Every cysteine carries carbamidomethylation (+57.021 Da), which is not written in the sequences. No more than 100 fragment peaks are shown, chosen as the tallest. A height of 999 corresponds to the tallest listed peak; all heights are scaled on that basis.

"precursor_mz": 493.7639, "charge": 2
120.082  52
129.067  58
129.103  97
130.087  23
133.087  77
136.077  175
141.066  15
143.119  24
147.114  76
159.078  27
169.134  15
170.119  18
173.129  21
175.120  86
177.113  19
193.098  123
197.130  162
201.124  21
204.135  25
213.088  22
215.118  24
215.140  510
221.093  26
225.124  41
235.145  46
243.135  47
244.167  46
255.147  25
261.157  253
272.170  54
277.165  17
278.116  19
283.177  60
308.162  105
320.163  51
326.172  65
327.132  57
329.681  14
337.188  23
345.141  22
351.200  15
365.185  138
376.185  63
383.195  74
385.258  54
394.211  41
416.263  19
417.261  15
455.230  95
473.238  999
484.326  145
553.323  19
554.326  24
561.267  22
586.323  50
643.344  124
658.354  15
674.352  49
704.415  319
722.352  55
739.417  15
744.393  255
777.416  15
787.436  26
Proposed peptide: EITGIPDGGK [confident, 99%]
Calculated monoisotopic mass: 985.5080 Da | Error: +5.3 ppm | Explained intensity: 55% | Bond coverage: 8 of 9 | Neutral mass: 985.513 Da
Identified fragments:
  129.103 y1-H2O
  130.087 y1-NH3
  141.066 int(TG-H2O)
  147.114 y1
  159.078 int(TG)
  204.135 y2
  213.088 int(PD)
  215.140 a2
  225.124 b2-H2O
  243.135 b2
  261.157 y3
  326.172 b3-H2O
  327.132 int(PDGG)
  376.185 y4
  383.195 b4-H2O
  455.230 y5-H2O
  473.238 y5
  586.323 y6
  643.344 y7
  744.393 y8

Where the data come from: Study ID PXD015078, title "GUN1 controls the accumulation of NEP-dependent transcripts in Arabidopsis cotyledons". The origin of the sample is Arabidopsis thaliana. Cleavage enzyme: trypsin. Mass spectrometer: Q Exactive.